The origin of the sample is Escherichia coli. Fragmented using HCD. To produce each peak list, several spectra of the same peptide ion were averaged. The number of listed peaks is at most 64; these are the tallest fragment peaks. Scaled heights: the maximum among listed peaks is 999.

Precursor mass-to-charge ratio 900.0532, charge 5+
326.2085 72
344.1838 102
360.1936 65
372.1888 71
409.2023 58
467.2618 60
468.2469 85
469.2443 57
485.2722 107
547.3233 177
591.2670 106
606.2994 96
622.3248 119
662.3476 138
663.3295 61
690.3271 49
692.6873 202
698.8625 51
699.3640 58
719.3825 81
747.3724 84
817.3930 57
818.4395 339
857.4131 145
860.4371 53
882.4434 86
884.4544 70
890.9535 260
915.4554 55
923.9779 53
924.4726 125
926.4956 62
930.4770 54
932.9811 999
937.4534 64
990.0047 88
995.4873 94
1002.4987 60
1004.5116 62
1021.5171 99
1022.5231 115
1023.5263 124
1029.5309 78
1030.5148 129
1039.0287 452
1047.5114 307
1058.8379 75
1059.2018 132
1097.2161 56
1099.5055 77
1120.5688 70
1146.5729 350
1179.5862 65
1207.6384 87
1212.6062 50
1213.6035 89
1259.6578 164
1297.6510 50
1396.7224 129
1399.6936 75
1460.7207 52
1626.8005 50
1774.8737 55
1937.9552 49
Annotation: {"372.1888": "b4", "467.2618": "b5-H2O", "468.2469": "b5-NH3", "469.2443": "int. PGSNI", "485.2722": "b5", "547.3233": "y5", "606.2994": "int. PGSNIH", "622.3248": "y18^3", "662.3476": "y6", "692.6873": "y20^3", "698.8625": "y13^2", "699.3640": "y13^2 iso1", "719.3825": "a7", "747.3724": "b7", "818.4395": "y8", "884.4544": "y17^2", "915.4554": "y9-H2O", "923.9779": "y18-H2O^2", "924.4726": "y18-NH3^2", "932.9811": "y18^2", "990.0047": "y19^2", "1047.5114": "y10", "1120.5688": "b20-H2O^2", "1146.5729": "y11", "1259.6578": "y12", "1396.7224": "y13"}
Best candidate: SVANLFDLTTFISSVDRDYLYPNPGSNIHIVNN[+0.9840]GVDTSALR
Est. probability: 75%
Alternatives: SVANLFDLTTFISSVDRDYLYPNPGSNIHIVN[+0.9840]NGVDTSALR 15%